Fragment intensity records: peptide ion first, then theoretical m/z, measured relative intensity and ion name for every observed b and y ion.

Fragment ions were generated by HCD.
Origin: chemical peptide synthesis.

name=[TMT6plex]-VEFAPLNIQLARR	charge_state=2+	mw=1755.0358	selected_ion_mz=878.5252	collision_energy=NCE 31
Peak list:
175.119 64 = y1
329.239 13 = b1
331.220 1 = y2
402.257 1 = y3
458.281 19 = b2
540.835 1 = y9^2
576.354 2 = y10^2
605.350 13 = b3
643.400 2 = y5
649.888 12 = y11^2
676.387 23 = b4
714.410 5 = y12^2
756.484 2 = y6
791.469 30 = b12^2
870.527 100 = y7
886.524 4 = b6
1000.567 5 = b7
1080.664 13 = y9
1113.651 5 = b8
1151.701 6 = y10
1241.709 2 = b9
1298.769 7 = y11
1354.793 2 = b10
1427.812 6 = y12
1581.931 33 = b12
$$$$

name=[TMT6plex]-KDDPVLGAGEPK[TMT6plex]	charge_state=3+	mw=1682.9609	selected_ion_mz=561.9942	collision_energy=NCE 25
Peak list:
237.168 9 = y2^2
343.190 26 = b4^2
376.276 8 = y1
392.724 9 = b5^2
394.229 2 = y6^2
449.266 17 = b6^2
450.771 6 = y7^2
473.328 100 = y2
477.777 30 = b7^2
500.305 1 = y8^2
513.295 35 = b8^2
541.806 18 = b9^2
588.319 19 = b3
602.371 8 = y3
606.327 10 = b10^2
659.393 36 = y4
685.372 4 = b4
730.430 9 = y5
784.440 35 = b5
787.451 29 = y6
897.524 16 = b6
900.535 10 = y7
954.546 4 = b7
1025.583 1 = b8
1082.604 2 = b9
1211.647 2 = b10
$$$$

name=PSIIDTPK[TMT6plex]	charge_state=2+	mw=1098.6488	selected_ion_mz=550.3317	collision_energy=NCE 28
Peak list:
185.092 34 = b2
298.176 59 = b3
376.276 15 = y1
411.260 18 = b4
458.289 3 = y6^2
473.328 100 = y2
526.287 24 = b5
574.376 49 = y3
627.335 7 = b6
689.403 64 = y4
802.487 35 = y5
915.571 6 = y6
1002.603 4 = y7
$$$$

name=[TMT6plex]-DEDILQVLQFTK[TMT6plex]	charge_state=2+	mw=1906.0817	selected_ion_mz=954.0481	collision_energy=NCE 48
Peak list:
345.197 19 = b1
376.276 11 = y1
474.240 11 = b2
477.323 8 = y2
589.267 100 = b3
624.392 6 = y3
702.351 24 = b4
752.450 2 = y4
815.435 15 = b5
865.534 2 = y5
943.493 13 = b6
1042.562 2 = b7
$$$$

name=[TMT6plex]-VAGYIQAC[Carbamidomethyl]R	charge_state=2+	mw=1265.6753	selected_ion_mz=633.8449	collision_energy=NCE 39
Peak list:
175.119 100 = y1
329.239 94 = b1
335.150 15 = y2
400.276 37 = b2
406.187 16 = y3
457.297 45 = b3
534.245 10 = y4
620.361 98 = b4
647.329 8 = y5
733.445 38 = b5
810.393 4 = y6
861.503 23 = b6
867.414 18 = y7
932.540 8 = b7
938.451 48 = y8
$$$$

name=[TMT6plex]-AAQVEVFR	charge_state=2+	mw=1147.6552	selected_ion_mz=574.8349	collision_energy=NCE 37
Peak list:
175.119 73 = y1
301.207 16 = b1
322.187 5 = y2
372.244 13 = b2
421.256 23 = y3
500.303 48 = b3
550.298 6 = y4
599.371 38 = b4
649.367 10 = y5
728.414 100 = b5
777.425 9 = y6
827.482 33 = b6
848.462 28 = y7
$$$$

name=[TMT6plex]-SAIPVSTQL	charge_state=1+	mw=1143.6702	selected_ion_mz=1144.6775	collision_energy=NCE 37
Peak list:
260.160 3 = y2
317.202 22 = b1
361.208 1 = y3
388.239 100 = b2
501.323 67 = b3
598.376 5 = b4
644.361 4 = y6
697.445 7 = b5
784.477 4 = b6
$$$$

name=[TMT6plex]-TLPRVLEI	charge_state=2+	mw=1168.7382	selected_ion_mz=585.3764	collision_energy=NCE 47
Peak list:
132.102 9 = y1
261.145 6 = y2
331.218 50 = b1
349.232 32 = b4^2
398.766 3 = b5^2
444.302 100 = b2
455.308 3 = b6^2
519.829 4 = b7^2
629.398 2 = y5
726.451 23 = y6
839.535 7 = y7
$$$$

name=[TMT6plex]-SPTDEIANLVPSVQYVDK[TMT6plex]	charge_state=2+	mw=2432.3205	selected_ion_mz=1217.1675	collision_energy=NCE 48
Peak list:
317.202 70 = b1
376.276 61 = y1
491.303 17 = y2
515.303 9 = b3
590.371 10 = y3
630.330 100 = b4
753.434 7 = y4
759.372 63 = b5
872.456 23 = b6
881.493 3 = y5
943.493 17 = b7
1057.536 22 = b8
1067.593 1 = y7
1164.646 3 = y8
1170.620 2 = b9
$$$$